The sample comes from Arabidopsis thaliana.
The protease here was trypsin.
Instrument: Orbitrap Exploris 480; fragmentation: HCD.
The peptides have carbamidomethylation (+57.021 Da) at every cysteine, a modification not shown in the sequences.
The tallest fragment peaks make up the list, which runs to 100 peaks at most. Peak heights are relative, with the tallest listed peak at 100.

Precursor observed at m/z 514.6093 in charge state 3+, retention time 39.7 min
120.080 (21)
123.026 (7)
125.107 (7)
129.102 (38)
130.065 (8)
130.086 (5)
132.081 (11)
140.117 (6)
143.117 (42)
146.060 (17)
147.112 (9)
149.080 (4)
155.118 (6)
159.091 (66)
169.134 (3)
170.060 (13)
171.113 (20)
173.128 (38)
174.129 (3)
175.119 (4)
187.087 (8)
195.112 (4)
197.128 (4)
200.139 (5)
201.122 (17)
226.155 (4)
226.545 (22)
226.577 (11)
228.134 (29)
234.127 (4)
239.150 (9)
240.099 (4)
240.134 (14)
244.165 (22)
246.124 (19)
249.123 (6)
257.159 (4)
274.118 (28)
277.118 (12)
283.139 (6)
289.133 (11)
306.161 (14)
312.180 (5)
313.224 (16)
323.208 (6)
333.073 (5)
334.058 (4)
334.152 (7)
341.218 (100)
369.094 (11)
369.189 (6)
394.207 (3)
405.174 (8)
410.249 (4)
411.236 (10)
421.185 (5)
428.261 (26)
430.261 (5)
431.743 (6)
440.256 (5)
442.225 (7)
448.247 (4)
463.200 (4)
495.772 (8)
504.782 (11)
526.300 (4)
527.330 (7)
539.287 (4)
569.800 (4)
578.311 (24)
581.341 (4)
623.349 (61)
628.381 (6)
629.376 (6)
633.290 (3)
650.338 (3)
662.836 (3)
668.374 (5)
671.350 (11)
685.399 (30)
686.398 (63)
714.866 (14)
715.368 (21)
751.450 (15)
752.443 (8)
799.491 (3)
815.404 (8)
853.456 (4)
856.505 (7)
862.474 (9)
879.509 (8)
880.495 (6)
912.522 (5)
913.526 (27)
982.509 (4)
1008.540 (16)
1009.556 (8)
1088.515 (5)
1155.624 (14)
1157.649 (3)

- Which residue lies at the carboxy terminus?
  K, lysine.

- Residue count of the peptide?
  Peptide length = 13 residues.

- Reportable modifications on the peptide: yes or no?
  Yes, list deamidation on Q5.

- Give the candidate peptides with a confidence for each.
  LSWFQ(deam)QKPGQPPK
Match confidence: 95%

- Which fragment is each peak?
  147.112 = y1, 244.165 = y2, 341.218 = y3, 171.113 = y3^2, 526.300 = y5, 623.349 = y6, 312.180 = y6^2, 751.450 = y7, 879.509 = y8, 440.256 = y8^2, 1008.540 = y9, 504.782 = y9^2, 1155.624 = y10, 578.311 = y10^2, 671.350 = y11^2, 714.866 = y12^2, 201.122 = b2, 129.102 = y1-H2O, 130.086 = y1-NH3, 226.155 = y2-H2O, 323.208 = y3-H2O, 862.474 = y8-NH3, 431.743 = y8-NH3^2, 569.800 = y10-NH3^2, 662.836 = y11-NH3^2, 369.189 = b3-H2O, 173.128 = a2, 195.112 = internal PP, 246.124 = internal SW-CO, 249.123 = internal FQ(deam)-CO, 257.159 = internal QK, 274.118 = internal SW, 277.118 = internal FQ(deam), 283.139 = internal PGQ, 306.161 = internal WF-CO, 334.152 = internal WF, 405.174 = internal FQ(deam)Q, 411.236 = internal QKPG, 421.185 = internal SWF, 463.200 = internal WFQ(deam), 120.080 = immonium F, 159.091 = immonium W, 174.129 = a2 isotope, 715.368 = y12^2 isotope

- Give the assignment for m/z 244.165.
  m/z 244.165 is identified as y2, representing the last 2 residues (PK), charge 1+.

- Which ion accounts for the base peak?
  Ion: y3. m/z: 341.218. Corresponds to the last 3 residues (PPK), charge 1+.